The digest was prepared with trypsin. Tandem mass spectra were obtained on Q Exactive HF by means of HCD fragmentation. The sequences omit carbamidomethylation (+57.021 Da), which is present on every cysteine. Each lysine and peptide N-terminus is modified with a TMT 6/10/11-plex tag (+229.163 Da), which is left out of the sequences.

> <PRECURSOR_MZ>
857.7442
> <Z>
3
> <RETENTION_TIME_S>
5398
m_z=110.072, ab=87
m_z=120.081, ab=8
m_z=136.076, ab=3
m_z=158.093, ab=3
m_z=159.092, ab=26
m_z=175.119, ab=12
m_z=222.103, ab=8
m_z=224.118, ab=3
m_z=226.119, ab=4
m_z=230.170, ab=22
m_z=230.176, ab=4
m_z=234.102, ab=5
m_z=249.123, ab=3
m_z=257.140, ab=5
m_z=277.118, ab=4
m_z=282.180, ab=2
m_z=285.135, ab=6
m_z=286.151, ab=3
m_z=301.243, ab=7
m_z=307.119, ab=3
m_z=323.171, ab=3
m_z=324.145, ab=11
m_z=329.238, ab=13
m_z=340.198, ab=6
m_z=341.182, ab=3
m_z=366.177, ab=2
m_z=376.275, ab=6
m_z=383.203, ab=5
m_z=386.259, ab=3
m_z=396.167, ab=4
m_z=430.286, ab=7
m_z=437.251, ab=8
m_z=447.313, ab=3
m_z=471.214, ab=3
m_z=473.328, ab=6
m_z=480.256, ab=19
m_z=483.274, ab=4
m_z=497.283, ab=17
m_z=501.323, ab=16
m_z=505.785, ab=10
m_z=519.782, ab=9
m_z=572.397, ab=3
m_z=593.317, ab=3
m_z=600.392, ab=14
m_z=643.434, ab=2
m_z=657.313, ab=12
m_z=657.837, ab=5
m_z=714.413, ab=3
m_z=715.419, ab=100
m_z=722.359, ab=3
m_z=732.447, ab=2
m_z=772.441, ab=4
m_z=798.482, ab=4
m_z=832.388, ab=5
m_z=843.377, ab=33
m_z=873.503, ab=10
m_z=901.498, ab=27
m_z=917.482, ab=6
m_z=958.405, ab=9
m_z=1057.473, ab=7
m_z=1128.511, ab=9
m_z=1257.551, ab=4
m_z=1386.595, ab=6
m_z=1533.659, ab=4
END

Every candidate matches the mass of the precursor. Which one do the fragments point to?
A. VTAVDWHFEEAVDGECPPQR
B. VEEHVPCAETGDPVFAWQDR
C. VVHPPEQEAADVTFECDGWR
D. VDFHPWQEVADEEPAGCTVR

Choice A, VTAVDWHFEEAVDGECPPQR. Match counts for b and y ions: 20 for A, 3 for B, 2 for C and 2 for D.

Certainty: high, 99%
Fragment annotation: 110.072 (imm(H)) | 120.081 (imm(F)) | 158.093 (y1-NH3+) | 159.092 (imm(W)) | 175.119 (y1+) | 226.119 (int. PQ) | 230.170 (tag ion) | 249.123 (int. FE-CO) | 257.140 (int. HF-CO) | 277.118 (int. FE) | 285.135 (int. HF) | 286.151 (y2-NH3+) | 301.243 (a1+) | 323.171 (int. PPQ) | 324.145 (int. WH) | 329.238 (b1+) | 383.203 (y3-NH3+) | 430.286 (b2+) | 471.214 (int. WHF) | 473.328 (a3+) | 480.256 (y4-NH3+) | 497.283 (y4+) | 501.323 (b3+) | 519.782 (b7++) | 572.397 (a4+) | 593.317 (b8++) | 600.392 (b4+) | 657.313 (y5+) | 657.837 (b9++) | 715.419 (b5+) | 722.359 (b10++) | 843.377 (y7+) | 873.503 (a6+) | 901.498 (b6+) | 958.405 (y8+) | 1057.473 (y9+) | 1128.511 (y10+) | 1257.551 (y11+) | 1386.595 (y12+) | 1533.659 (y13+)